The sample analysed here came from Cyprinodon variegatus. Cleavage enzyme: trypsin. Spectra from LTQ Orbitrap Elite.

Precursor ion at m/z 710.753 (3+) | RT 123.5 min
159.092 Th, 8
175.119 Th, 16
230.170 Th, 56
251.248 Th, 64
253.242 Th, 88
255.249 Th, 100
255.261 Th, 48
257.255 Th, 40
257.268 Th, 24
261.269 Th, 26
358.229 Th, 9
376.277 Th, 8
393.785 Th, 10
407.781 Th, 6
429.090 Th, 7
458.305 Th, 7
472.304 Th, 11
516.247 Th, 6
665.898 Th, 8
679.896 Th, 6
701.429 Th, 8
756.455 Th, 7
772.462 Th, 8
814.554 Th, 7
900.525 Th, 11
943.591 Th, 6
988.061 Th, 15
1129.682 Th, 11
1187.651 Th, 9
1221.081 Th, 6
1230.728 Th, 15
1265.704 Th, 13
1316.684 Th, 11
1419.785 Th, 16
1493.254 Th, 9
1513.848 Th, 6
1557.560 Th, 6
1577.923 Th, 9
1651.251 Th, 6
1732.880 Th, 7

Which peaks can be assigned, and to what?
175.12 (y1), 701.43 (y6), 772.46 (y7), 900.53 (y8), 1187.65 (y10), 1316.68 (y11), 358.23 (b1), 814.55 (b3), 407.78 (b3^2), 943.59 (b4), 472.30 (b4^2), 1129.68 (b5), 1230.73 (b6), 679.90 (b7^2), 159.09 (imm(W)), 230.17 (cleaved tag)

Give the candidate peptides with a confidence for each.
{"[+229.1629]-QK[+229.1629]VEWTQAIQTALR": "99%"}

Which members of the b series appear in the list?
b1, b3, b4, b5, b6 and b7.

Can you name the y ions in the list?
y1, y6, y7, y8, y10 and y11.

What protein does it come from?
Switch-associated protein 70 (A0A3Q2C9J9), residues 295 to 308.

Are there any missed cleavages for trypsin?
Cleavage did not occur after K2; the total is 1.